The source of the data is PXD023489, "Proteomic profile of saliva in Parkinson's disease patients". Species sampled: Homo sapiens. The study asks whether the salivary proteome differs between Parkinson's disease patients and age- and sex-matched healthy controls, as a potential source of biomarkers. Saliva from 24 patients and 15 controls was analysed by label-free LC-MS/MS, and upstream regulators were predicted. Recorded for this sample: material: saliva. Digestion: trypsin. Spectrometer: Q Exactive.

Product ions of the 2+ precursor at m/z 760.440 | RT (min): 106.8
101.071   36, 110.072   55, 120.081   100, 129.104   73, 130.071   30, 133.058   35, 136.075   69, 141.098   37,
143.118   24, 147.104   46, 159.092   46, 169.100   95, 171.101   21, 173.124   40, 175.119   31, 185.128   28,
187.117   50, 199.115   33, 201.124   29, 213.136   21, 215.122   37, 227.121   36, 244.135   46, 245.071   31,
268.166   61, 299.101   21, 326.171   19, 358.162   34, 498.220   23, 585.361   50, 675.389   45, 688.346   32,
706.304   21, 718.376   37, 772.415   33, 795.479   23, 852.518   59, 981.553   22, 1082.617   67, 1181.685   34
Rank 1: AVPAVTEGPIPEVLK (firm, 99%)
Molecular formula: C70H118N16O21
Explained intensity: 28%
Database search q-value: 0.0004
Taxon: Homo sapiens
Measured neutral mass: 1518.865 Da
Order taken from the database: A1-V2, G8-I10, P11-K15
Assigned peaks:
101.071   36 ?, 110.072   55 ?, 120.081   100 ?, 129.104   73 y1-H2O, 130.071   30 ?, 133.058   35 ?, 136.075   69 ?, 141.098   37 ?,
143.118   24 a2, 147.104   46 ?, 159.092   46 ?, 169.100   95 ?, 171.101   21 ?, 173.124   40 ?, 175.119   31 ?, 185.128   28 ?,
187.117   50 ?, 199.115   33 ?, 201.124   29 ?, 213.136   21 ?, 215.122   37 ?, 227.121   36 ?, 244.135   46 ?, 245.071   31 ?,
268.166   61 b3, 299.101   21 ?, 326.171   19 internal PEV, 358.162   34 ?, 498.220   23 ?, 585.361   50 y5, 675.389   45 y13++, 688.346   32 ?,
706.304   21 ?, 718.376   37 ?, 772.415   33 ?, 795.479   23 ?, 852.518   59 y8, 981.553   22 y9, 1082.617   67 y10, 1181.685   34 y11